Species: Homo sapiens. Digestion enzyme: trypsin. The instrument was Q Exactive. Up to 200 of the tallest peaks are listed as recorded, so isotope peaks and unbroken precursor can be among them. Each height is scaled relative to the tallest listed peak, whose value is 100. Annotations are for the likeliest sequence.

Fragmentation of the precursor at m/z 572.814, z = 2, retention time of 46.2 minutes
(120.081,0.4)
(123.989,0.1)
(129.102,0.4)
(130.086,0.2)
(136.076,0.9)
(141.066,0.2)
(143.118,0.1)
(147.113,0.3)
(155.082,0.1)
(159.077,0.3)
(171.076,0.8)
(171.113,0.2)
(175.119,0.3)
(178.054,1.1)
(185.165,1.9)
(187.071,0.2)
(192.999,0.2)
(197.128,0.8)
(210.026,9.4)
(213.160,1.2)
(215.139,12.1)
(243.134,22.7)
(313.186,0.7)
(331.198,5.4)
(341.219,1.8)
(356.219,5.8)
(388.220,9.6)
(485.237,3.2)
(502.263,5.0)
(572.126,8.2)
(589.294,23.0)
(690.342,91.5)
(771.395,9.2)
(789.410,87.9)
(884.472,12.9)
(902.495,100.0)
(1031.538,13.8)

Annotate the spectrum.
129.102 (y1-H2O) | 130.086 (y1-NH3) | 147.113 (y1) | 155.082 (int. GP) | 185.165 (int. IV-CO) | 213.160 (int. IV) | 215.139 (a2) | 243.134 (b2) | 313.186 (y3-H2O) | 331.198 (y3) | 356.219 (b3) | 388.220 (y4) | 485.237 (y5-NH3) | 502.263 (y5) | 589.294 (y6) | 690.342 (y7) | 771.395 (y8-H2O) | 789.410 (y8) | 902.495 (y9) | 1031.538 (y10)

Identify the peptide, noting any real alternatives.
LEIVTSNGPSK (secure, 99%)

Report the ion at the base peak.
Assignment for m/z 902.495: y9, i.e. the last 9 residues (IVTSNGPSK), charge 1+.

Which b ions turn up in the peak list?
b2 and b3.